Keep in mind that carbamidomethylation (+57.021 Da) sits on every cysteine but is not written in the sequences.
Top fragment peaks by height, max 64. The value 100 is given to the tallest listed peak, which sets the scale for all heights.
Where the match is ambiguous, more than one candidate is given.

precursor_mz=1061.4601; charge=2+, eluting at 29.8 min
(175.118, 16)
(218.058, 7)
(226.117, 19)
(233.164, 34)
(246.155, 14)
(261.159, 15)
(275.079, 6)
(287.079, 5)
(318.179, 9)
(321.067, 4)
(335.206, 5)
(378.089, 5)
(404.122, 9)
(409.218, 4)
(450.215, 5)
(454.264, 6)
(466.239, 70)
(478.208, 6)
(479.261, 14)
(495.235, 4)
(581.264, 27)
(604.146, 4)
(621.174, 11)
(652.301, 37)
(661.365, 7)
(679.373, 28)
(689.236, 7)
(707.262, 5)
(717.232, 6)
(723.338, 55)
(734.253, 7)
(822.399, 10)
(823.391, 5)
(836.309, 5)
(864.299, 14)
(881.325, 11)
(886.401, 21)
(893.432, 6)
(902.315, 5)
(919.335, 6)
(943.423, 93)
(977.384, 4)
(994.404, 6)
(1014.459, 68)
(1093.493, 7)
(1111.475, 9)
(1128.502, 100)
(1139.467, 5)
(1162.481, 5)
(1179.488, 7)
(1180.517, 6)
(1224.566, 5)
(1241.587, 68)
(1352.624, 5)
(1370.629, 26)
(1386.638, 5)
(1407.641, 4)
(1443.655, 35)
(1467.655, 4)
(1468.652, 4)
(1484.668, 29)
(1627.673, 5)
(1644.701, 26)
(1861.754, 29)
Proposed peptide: FIGCCNELNAGYAADGYAR (prob. 99%)
Mods: only the fixed ones
Molecular formula: C90H132N26O30S2
Monoisotopic mass: 2120.9044 Da
Observed mass: 2120.906 Da
Order not fixed by the main ion series: F1-I2
Fragment ions: 175.118 y1 | 218.058 internal GC | 233.164 a2 | 246.155 y2 | 261.159 b2 | 275.079 internal CN | 318.179 b3 | 321.067 internal CC | 378.089 internal GCC | 404.122 internal CNE | 409.218 y3 | 450.215 a4 | 466.239 y4 | 478.208 b4 | 581.264 y5 | 652.301 y6 | 723.338 y7 | 864.299 b7-NH3 | 881.325 b7 | 886.401 y8 | 943.423 y9 | 977.384 b8-NH3 | 994.404 b8 | 1014.459 y10 | 1111.475 y11-NH3 | 1128.502 y11 | 1179.488 b10 | 1224.566 y12-NH3 | 1241.587 y12 | 1352.624 y13-H2O | 1370.629 y13 | 1467.655 y14-NH3 | 1468.652 y14-NH3 isotope | 1484.668 y14 | 1627.673 y15-NH3 | 1644.701 y15 | 1861.754 y17

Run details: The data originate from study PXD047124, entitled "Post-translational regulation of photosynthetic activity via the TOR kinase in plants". organism=Nicotiana benthamiana. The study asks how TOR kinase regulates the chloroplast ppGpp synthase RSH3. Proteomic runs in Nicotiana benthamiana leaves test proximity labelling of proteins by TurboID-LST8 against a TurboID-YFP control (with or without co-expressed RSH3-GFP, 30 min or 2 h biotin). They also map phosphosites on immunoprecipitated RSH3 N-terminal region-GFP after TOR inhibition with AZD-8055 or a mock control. Sample conditions: material: leaf; treatment: vehicle (DMSO). Protein cleavage by trypsin. Mass spectrometer Q Exactive, fragmentation HCD.